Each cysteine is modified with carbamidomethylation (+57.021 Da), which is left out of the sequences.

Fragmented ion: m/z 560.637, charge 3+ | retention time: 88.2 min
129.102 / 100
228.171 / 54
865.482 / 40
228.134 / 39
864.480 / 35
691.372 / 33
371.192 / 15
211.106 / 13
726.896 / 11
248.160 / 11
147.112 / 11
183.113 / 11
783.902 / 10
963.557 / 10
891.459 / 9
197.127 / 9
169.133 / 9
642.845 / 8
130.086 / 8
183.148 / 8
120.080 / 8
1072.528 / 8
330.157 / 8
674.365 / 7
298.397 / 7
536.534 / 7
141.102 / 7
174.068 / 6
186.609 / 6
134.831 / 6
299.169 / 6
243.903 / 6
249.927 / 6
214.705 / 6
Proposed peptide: LNAPVLFTQPDTLTK and a sodium ion in place of a proton (+21.982 Da), position not fixed by the fragments
Match probability: 90%
Source protein: Amidase enhancer (lytB, Q02113)
Protein's organism: Bacillus subtilis
Observed mass: 1678.889 Da
Annotated peaks: 147.112 -> y1, 248.160 -> y2, 1072.528 -> y9, 642.845 -> y11++, 691.372 -> y12++, 726.896 -> y13++, 783.902 -> y14++, 228.134 -> b2, 299.169 -> b3, 129.102 -> y1-H2O, 130.086 -> y1-NH3, 211.106 -> b2-NH3, 120.080 -> immonium F

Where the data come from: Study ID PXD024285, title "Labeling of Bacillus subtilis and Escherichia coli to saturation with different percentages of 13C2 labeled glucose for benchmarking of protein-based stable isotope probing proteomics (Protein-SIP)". Species listed for the study: Escherichia coli and Bacillus subtilis subsp. subtilis 6051-HGW. Digestion was done with trypsin. The instrument in this experiment was Q Exactive Plus; ions were fragmented by HCD.